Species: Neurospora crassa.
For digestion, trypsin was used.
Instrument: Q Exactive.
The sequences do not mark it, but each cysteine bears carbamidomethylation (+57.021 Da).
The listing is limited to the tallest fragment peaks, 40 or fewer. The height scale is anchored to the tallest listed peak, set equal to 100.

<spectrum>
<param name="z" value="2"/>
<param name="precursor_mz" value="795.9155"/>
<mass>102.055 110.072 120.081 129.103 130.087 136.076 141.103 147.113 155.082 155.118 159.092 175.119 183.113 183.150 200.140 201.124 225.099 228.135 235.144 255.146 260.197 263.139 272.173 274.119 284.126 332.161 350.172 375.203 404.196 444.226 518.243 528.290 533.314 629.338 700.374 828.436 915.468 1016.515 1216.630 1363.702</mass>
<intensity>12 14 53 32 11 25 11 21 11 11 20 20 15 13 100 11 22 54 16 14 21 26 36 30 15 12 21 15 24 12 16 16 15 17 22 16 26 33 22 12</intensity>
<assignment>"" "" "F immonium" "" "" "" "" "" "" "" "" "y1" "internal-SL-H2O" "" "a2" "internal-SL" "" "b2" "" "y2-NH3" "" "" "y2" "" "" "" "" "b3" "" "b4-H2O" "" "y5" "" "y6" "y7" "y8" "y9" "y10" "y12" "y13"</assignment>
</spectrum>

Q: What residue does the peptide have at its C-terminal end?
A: That is arginine (R).

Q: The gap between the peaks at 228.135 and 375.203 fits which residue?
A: For a gap of 147.068, the match is phenylalanine (F), with residue mass 147.068.

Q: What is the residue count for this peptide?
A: 15 amino acid residues.

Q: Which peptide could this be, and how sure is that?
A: NIFSLTSQATGAQPR (confident)